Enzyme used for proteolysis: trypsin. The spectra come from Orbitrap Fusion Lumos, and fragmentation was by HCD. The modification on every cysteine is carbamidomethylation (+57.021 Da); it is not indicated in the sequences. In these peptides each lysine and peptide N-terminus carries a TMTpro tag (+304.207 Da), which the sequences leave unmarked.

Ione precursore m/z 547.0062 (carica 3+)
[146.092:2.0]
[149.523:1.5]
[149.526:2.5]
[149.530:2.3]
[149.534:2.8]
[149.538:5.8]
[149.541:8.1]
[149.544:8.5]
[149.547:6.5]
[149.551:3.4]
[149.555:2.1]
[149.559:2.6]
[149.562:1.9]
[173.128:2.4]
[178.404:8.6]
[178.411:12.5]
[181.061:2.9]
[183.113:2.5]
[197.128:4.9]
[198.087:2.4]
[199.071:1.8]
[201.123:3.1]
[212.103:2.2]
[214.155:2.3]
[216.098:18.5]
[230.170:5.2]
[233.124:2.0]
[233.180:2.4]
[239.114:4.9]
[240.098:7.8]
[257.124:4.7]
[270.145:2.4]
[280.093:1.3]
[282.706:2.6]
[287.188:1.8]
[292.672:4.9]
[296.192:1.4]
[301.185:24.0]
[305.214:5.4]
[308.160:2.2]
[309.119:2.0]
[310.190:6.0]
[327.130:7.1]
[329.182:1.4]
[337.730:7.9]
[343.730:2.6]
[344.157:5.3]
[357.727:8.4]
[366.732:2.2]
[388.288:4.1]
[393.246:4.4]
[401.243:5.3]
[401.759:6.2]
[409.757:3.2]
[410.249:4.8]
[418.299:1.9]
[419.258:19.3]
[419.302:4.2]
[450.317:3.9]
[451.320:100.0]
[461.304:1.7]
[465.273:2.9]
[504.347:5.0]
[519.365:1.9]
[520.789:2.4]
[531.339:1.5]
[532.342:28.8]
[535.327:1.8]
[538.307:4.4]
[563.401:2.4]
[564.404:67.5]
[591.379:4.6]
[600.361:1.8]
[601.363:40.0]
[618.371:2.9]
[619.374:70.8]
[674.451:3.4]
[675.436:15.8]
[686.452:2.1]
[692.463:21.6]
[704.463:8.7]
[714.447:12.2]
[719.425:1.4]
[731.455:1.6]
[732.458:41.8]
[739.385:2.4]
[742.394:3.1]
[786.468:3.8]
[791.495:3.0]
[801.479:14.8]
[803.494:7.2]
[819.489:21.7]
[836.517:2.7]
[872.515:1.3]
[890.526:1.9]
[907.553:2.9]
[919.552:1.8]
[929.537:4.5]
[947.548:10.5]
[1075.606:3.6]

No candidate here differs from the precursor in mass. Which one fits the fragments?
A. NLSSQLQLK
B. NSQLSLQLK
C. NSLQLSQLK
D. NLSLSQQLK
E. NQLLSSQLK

D = NLSLSQQLK.

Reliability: 99%
Peak assignments:
y1: 451.320
y2: 564.404
y2^2: 282.706
y3: 692.463
y5: 907.553
b1: 419.258
b2: 532.342
b3: 619.374
b4: 732.458
b5: 819.489
b6: 947.548
b7: 1075.606
y3-18: 674.451
y3-17: 675.436
y4-17: 803.494
y5-17: 890.526
b3-18: 601.363
b4-18: 714.447
b5-18: 801.479
b6-18: 929.537
a2: 504.347
a3: 591.379
a4: 704.463
a5: 791.495
a6: 919.552
int(LS-28): 173.128
int(LS-18): 183.113
int(SQ-18): 198.087
int(LS): 201.123
int(SQ): 216.098
int(QQ): 257.124
int(LSQ): 329.182
int(SQQ): 344.157
whole tag: 305.214